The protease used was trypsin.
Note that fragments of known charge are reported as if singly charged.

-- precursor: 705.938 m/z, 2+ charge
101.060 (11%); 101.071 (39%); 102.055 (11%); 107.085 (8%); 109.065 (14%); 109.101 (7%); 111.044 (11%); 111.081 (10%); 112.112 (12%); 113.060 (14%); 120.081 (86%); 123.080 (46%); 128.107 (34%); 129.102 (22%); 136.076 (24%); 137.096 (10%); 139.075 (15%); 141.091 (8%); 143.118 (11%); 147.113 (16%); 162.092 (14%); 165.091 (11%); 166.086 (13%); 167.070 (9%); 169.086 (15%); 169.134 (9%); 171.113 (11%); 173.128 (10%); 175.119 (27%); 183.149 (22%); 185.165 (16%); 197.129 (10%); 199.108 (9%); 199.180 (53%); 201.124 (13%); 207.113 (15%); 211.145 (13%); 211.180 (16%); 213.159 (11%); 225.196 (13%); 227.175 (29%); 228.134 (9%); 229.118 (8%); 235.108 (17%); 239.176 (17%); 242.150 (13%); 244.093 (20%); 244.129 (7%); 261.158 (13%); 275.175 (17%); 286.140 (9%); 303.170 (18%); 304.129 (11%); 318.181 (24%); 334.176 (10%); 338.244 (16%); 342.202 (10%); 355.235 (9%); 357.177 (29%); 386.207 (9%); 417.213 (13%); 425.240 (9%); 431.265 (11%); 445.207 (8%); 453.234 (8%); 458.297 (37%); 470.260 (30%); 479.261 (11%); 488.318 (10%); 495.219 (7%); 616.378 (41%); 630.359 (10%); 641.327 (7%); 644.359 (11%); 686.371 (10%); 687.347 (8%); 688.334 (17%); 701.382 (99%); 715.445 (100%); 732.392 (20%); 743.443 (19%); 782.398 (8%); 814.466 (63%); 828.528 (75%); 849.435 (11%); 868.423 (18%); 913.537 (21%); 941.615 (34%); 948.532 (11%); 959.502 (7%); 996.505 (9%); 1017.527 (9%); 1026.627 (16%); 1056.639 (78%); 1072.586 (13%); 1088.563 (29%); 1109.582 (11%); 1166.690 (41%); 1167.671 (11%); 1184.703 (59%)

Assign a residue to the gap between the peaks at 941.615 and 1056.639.
The separation is 115.024, consistent with aspartate (D) at residue mass 115.027.

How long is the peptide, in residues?
Length: 12 residues.

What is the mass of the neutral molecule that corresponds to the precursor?
1409.861 Da, where the mass equals 2 times (m/z − 1.00728).

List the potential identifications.
LLQDLIVQSLLR (99%)

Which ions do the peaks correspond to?
mz,ion
101.071,Q immonium
175.119,y1
199.180,a2
227.175,b2
342.202,int(DLI)
355.235,b3
357.177,int(LQD)
453.234,b4-NH3
470.260,b4
488.318,y4
616.378,y5
715.445,y6
828.528,y7
941.615,y8
1056.639,y9
1166.690,y10-H2O
1167.671,y10-NH3
1184.703,y10

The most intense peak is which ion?
m/z 715.445, ion y6, the last 6 residues (VQSLLR), charge 1+.

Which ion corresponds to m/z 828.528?
m/z 828.528, ion y7, the last 7 residues (IVQSLLR), charge 1+.

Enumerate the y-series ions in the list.
y1, y4, y5, y6, y7, y8, y9 and y10.

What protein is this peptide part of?
V-type proton ATPase subunit E-like (LOC104228646, A0A1U7WHK4, Nicotiana sylvestris), residues 113 to 124; the same sequence is also encoded elsewhere (other genes: 1).